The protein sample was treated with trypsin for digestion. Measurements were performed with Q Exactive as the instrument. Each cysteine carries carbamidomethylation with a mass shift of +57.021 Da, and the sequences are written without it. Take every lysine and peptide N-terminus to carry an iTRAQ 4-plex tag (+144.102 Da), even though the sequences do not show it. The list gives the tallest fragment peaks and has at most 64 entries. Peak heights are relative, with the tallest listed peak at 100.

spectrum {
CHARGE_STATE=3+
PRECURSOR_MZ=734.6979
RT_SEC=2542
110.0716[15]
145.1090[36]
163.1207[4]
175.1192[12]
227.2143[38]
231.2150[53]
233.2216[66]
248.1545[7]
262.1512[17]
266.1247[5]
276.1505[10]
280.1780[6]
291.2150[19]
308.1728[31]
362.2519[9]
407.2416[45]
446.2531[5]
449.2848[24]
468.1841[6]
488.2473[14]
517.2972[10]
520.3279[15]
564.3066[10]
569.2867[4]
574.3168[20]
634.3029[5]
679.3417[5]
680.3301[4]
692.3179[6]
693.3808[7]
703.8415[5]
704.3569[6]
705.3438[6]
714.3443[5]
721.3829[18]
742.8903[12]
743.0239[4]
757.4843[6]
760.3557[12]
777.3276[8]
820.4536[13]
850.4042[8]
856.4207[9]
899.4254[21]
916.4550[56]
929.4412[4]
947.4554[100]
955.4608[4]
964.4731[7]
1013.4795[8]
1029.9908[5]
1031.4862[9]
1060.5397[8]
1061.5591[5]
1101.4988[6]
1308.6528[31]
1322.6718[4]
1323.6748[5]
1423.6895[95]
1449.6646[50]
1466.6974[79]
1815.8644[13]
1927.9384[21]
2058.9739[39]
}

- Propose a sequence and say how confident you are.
  MLGAGFVHQSNGQSRPESR [90%]

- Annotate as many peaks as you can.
  110.0716 (H immonium) | 145.1090 (cleaved tag) | 175.1192 (y1) | 248.1545 (a1) | 262.1512 (y2) | 276.1505 (b1) | 446.2531 (b3) | 488.2473 (y4) | 517.2972 (b4) | 574.3168 (b5) | 721.3829 (b6) | 820.4536 (b7) | 899.4254 (y8-NH3) | 916.4550 (y8) | 955.4608 (y18-NH3^2) | 1013.4795 (y9-NH3)
Likely co-fragmented peptide: YVIPGNDDSAK [z=2] - 291.2150 (y1) | 362.2519 (y2) | 407.2416 (b2) | 449.2848 (y3) | 520.3279 (b3) | 679.3417 (y5) | 850.4042 (y7) | 947.4554 (y8) | 1060.5397 (y9)